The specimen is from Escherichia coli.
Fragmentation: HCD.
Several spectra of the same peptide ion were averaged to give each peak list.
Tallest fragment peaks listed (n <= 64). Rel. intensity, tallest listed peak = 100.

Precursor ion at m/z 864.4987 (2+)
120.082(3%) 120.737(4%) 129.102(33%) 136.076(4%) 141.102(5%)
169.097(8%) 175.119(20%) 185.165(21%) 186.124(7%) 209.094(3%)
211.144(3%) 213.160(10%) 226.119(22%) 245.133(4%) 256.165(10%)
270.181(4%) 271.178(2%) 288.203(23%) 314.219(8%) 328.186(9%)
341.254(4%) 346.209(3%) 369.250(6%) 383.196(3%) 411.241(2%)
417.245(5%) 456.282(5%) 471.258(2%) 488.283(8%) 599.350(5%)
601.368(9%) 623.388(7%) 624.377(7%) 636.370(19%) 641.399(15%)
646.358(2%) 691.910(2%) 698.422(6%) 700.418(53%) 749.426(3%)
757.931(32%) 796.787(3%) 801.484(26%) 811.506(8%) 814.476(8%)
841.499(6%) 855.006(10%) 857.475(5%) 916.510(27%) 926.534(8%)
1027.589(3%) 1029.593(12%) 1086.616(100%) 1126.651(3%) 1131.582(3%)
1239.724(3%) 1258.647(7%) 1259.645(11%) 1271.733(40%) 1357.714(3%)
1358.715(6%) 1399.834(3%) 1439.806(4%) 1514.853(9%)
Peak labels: y1 175.119, y2 288.203, y3 417.245, y4 488.283, y5 601.368, y7 801.484, y8 916.510, y9 1029.593, y10 1086.616, b2 213.160, b3 328.186, b4 456.282, y2-NH3 271.178, y4-NH3 471.258, y12-H2O 2+ 691.910, b5-H2O 624.377, a2 185.165
Likeliest peptide: VIDKK[Carboxymethyl]GIDTVLAELR - high, 99%
Mods: carboxymethylation on K5 | Elemental formula: C76H134N20O25 | Intensity explained: 41% | Bonds covered: 12 of 14 | Order not fixed by the main ion series: V1-I2, T9-V10